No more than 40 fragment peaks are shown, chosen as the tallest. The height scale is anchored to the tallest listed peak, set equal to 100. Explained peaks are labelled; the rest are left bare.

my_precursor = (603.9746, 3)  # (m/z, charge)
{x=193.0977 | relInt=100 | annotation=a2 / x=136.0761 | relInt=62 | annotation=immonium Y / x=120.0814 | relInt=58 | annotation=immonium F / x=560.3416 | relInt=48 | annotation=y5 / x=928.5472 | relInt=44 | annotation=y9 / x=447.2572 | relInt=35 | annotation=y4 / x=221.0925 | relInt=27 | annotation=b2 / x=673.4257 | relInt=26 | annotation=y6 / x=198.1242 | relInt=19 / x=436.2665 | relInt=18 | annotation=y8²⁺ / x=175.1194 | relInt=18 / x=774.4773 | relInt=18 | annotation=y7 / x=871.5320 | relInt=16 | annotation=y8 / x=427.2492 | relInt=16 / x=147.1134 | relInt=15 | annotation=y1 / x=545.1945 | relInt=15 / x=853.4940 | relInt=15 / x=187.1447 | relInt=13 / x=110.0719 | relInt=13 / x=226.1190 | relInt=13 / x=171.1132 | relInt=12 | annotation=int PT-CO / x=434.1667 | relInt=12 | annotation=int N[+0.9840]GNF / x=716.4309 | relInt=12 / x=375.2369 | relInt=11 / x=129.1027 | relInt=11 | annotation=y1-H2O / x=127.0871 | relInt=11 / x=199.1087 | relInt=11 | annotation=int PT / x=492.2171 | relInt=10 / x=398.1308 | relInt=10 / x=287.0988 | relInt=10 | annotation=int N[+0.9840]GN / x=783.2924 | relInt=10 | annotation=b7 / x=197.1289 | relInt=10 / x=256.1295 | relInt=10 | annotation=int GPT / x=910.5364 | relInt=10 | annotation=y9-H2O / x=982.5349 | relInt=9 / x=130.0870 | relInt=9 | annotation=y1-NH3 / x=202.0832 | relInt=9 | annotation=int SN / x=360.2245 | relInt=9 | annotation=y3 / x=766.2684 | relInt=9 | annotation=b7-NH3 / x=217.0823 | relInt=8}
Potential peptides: {"GYEN[+0.9840]GNFVGPTIISNVK": "fairly high", "GYENGN[+0.9840]FVGPTIISNVK": "very low"}
Localization is not certain.
Mods: deamidation on N4 | Precursor error: +4.1 ppm | Intensity explained: 74% | Organism: Homo sapiens | Neutral mass: 1808.902 Da

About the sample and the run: The specimen is from Homo sapiens. Conditions of this sample: method: Q Exactive, LC-MS/MS. Protease: trypsin. Frag. method: HCD.